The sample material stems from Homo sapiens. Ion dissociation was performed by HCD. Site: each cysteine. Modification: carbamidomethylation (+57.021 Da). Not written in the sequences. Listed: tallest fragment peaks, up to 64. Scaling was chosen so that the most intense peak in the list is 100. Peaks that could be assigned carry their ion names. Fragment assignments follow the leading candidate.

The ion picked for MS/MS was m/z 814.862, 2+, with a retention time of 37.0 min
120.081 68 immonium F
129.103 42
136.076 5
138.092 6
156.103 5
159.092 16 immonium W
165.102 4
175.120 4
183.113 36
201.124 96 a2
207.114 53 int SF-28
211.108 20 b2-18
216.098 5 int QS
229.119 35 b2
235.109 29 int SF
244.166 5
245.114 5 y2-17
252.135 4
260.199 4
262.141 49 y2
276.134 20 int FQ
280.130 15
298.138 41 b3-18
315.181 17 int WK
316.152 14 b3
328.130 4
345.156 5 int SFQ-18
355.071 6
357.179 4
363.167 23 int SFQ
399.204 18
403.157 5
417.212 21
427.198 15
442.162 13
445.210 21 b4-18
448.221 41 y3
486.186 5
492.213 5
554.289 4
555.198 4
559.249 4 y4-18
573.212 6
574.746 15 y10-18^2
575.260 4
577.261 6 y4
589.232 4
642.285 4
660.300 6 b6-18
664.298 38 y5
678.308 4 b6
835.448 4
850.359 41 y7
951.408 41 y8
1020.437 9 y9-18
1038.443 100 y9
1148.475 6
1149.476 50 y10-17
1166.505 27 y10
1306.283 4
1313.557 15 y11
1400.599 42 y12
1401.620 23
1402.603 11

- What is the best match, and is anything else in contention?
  {"EVSFQSTGESEWKD": "very high, 99%"}

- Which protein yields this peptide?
  Complement component 1 Q subcomponent-binding protein, mitochondrial (C1QBP, Q07021), residues 208 to 221.